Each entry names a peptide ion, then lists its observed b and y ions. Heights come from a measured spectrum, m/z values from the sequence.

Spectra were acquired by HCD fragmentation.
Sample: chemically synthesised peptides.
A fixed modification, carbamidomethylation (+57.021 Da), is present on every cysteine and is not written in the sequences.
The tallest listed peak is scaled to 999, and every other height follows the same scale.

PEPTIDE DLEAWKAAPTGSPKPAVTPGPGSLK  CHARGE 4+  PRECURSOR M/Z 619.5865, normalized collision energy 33
147.113 60 y1
229.118 325 b2
251.155 51 y5(2+)
260.197 36 y2
279.666 7 y6(2+)
328.192 581 y7(2+)
347.229 21 y3
358.161 179 b3
372.190 14 b6(2+)
378.716 73 y8(2+)
404.250 33 y4
407.708 14 b7(2+)
429.198 153 b4
443.227 10 b8(2+)
491.753 13 b9(2+)
501.303 249 y5
512.295 70 y11(2+)
530.966 29 y17(3+)
558.325 256 y6
576.343 24 y12(2+)
621.023 46 y20(3+)
624.869 32 y13(2+)
655.377 999 y7
668.385 26 y14(2+)
683.049 35 y21(3+)
696.896 68 y15(2+)
706.728 56 y22(3+)
747.420 75 y16(2+)
749.743 130 y23(3+)
756.425 130 y8
775.404 12 b15(2+)
787.437 49 y24(3+)
795.946 198 y17(2+)
810.923 63 b16(2+)
814.409 172 b7
831.465 57 y18(2+)
855.493 42 y9
860.457 36 b17(2+)
866.983 117 y19(2+)
885.446 231 b8
910.981 15 b18(2+)
926.531 18 y10
931.031 50 y20(2+)
982.499 16 b9
1023.583 169 y11
1227.600 54 b12
1248.731 16 y13

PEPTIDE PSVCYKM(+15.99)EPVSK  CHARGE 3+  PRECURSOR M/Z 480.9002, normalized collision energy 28
147.113 125 y1
185.092 128 b2
215.637 8 y4(2+)
234.145 239 y2
284.160 43 b3
333.213 9 y3
353.676 18 y6(2+)
368.178 16 b6(2+)
417.723 18 y7(2+)
430.266 199 y4
441.696 19 b7(2+)
444.191 66 b4
499.255 36 y8(2+)
506.217 113 b8(2+)
554.744 67 b9(2+)
559.309 51 y5
579.270 270 y9(2+)
604.278 73 b10(2+)
607.254 55 b5
628.804 327 y10(2+)
647.794 35 b11(2+)
672.320 999 y11(2+)
706.344 145 y6
735.349 53 b6
834.439 38 y7
997.502 35 y8
1011.427 34 b8
1157.533 27 y9

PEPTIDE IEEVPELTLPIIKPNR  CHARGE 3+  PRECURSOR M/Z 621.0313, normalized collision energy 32
175.119 51 y1
243.134 944 b2
257.658 4 y4(2+)
372.177 703 b3
386.215 158 y3
419.269 177 y7(2+)
471.245 80 b4
475.811 32 y8(2+)
514.310 49 y4
526.335 146 y9(2+)
582.877 117 y10(2+)
647.398 45 y11(2+)
695.924 806 y12(2+)
697.340 51 b6
740.478 38 y6
745.459 74 y13(2+)
837.531 999 y7
911.472 16 b8
950.615 120 y8
1051.662 148 y9
1164.746 70 y10
1293.789 18 y11
1390.842 31 y12

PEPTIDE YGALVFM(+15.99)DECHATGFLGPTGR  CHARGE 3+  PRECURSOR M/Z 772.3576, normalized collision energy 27
175.119 13 y1
215.624 4 y4(2+)
221.092 296 b2
232.140 13 y2
292.129 602 b3
333.188 4 y3
405.213 230 b4
430.241 59 y4
487.262 198 y5
504.282 129 b5
557.294 24 y11(2+)
600.346 84 y6
637.309 42 y12(2+)
651.350 20 b6
670.276 13 b11(2+)
701.830 46 y13(2+)
705.794 12 b12(2+)
747.415 34 y7
756.318 17 b13(2+)
759.344 94 y14(2+)
784.829 11 b14(2+)
798.385 9 b7
804.436 118 y8
832.861 200 y15(2+)
858.363 12 b15(2+)
905.484 126 y9
906.396 999 y16(2+)
913.412 8 b8
914.905 14 b16(2+)
943.416 5 b17(2+)
955.930 609 y17(2+)
976.521 90 y10
1012.472 184 y18(2+)
1042.455 4 b9
1042.466 4 b19(2+)
1047.990 56 y19(2+)
1076.501 99 y20(2+)
1113.580 29 y11
1273.611 21 y12
1402.653 9 y13
1517.680 9 y14

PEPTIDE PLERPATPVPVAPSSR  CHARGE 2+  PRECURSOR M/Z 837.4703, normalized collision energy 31
175.119 623 y1
211.144 189 b2
262.151 74 y2
340.187 104 b3
446.236 259 y4
496.288 549 b4
517.273 110 y5
529.803 95 b10(2+)
667.881 428 y13(2+)
713.394 306 y7
765.425 63 b7
909.515 507 y9
961.547 405 b9
1010.563 112 y10
1157.668 130 b11
1178.653 999 y12
1228.705 338 b12

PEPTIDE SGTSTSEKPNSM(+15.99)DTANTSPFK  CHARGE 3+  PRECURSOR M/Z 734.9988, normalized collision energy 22
145.061 40 b2
246.108 387 b3
333.140 187 b4
391.234 146 y3
434.188 90 b5
564.255 74 y10(2+)
612.264 88 b12(2+)
669.778 129 b13(2+)
693.357 134 y6
713.319 235 y13(2+)
764.394 165 y7
777.367 136 y14(2+)
778.358 104 b8
841.888 398 y15(2+)
865.441 134 y8
885.404 999 y16(2+)
935.928 977 y17(2+)
979.444 707 y18(2+)
1058.479 91 y20(2+)

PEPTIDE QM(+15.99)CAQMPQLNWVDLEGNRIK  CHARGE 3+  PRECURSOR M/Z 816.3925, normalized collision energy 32
147.113 471 y1
260.197 244 y2
276.101 164 b2
472.762 87 y8(2+)
507.169 129 b4
587.362 363 y5
615.336 84 y10(2+)
716.405 187 y6
766.268 247 b6
792.928 134 y13(2+)
829.489 483 y7
841.455 999 y14(2+)
906.975 307 y15(2+)
944.516 901 y8
1006.523 96 y17(2+)
1043.584 530 y9
1086.538 107 y18(2+)
1229.664 294 y10
1343.707 283 y11
1456.791 155 y12
1681.902 86 y14